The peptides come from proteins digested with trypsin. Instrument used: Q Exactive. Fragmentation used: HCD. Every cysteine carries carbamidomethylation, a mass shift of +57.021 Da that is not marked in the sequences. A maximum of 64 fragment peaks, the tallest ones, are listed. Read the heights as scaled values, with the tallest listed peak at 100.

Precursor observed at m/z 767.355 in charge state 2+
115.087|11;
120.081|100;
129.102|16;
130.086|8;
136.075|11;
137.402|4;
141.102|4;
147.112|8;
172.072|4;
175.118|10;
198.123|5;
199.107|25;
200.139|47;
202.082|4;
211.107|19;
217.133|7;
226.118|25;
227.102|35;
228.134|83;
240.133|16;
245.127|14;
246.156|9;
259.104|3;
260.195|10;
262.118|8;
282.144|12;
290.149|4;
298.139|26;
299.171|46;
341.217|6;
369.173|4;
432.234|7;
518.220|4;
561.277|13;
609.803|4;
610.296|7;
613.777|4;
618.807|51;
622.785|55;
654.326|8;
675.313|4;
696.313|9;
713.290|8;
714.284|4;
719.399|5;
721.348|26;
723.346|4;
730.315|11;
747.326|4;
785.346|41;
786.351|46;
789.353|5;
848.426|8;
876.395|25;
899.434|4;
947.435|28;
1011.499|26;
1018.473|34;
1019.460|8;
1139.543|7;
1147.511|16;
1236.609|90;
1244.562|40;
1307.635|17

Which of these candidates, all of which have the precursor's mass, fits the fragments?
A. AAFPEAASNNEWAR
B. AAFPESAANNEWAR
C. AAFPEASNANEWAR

A. The b and y ions that match come to 14 for A, 12 for B and 12 for C.

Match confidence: 99%
Identified fragments:
- 120.08: F immonium
- 622.79: y11^2
- 1244.56: y11
- 1018.47: y9
- 947.44: y8
- 298.14: internal PEA
- 876.40: y7
- 1147.51: y10
- 561.28: y4
- 115.09: a2
- 175.12: y1
- 696.31: y12^2
- 246.16: y2
- 432.23: y3
- 789.35: y6
- 675.31: y5
- 613.78: y11-H2O^2
- 290.15: b3
- 369.17: internal PEAA